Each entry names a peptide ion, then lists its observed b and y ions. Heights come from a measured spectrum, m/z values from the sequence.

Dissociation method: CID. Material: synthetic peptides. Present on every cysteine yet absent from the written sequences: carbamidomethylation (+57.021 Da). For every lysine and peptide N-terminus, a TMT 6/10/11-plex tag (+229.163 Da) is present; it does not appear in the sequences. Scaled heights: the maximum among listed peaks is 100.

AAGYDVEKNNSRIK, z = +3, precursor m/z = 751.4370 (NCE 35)
301.207	10	b1
323.234	3	y3 2+
372.244	4	b2
376.276	22	y1
429.266	5	b3
480.793	3	y6 2+
489.360	7	y2
592.329	4	b4
645.461	6	y3
646.866	9	b8 2+
659.422	49	y7 2+
703.888	17	b9 2+
707.356	72	b5
723.943	20	y8 2+
732.493	45	y4
760.909	2	b10 2+
773.477	100	y9 2+
806.425	4	b6
830.991	8	y10 2+
846.536	6	y5
882.476	13	b12 2+
912.523	7	y11 2+
935.467	16	b7
939.018	6	b13 2+
941.033	8	y12 2+
960.579	7	y6
976.552	28	y13 2+
1292.725	2	b8
1317.837	1	y7
1607.843	1	b11

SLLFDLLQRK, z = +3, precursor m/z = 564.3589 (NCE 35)
317.202	2	b1
330.721	1	y3 2+
376.276	7	y1
430.286	2	b2
443.805	100	y5 2+
543.370	4	b3
574.853	2	y7 2+
631.395	2	y8 2+
658.400	4	b9 2+
687.937	5	y9 2+
690.439	2	b4
805.466	39	b5
918.550	4	b6
1031.634	1	b7

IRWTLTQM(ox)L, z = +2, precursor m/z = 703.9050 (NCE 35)
279.137	9	y2
343.254	6	b1
407.196	3	y3
450.287	2	b5 2+
499.355	7	b2
500.811	9	b6 2+
508.244	4	y4
564.840	83	b7 2+
621.328	6	y5
638.358	100	b8 2+
685.435	8	b3
786.482	7	b4
899.566	17	b5
908.455	2	y7
1000.614	18	b6
1064.556	6	y8
1128.673	24	b7

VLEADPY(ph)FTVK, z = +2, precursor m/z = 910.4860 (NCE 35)
329.239	5	b1
376.276	9	y1
442.323	5	b2
475.344	3	y2
571.365	12	b3
576.392	3	y3
642.402	10	b4
723.460	2	y4
757.429	100	b5
854.482	1	b6
966.490	3	y5
1063.543	84	y6
1178.570	9	y7
1249.607	6	y8
1444.696	2	b10
1491.733	4	y10

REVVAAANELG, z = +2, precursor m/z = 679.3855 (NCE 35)
386.271	3	b1
392.748	4	b5 2+
428.266	6	b6 2+
463.785	9	b7 2+
515.314	3	b2
520.806	43	b8 2+
585.327	100	b9 2+
614.382	4	b3
641.869	68	b10 2+
645.320	1	y7
713.451	7	b4
784.488	7	b5
855.525	8	b6
926.562	9	b7
1040.605	5	b8
1169.648	7	b9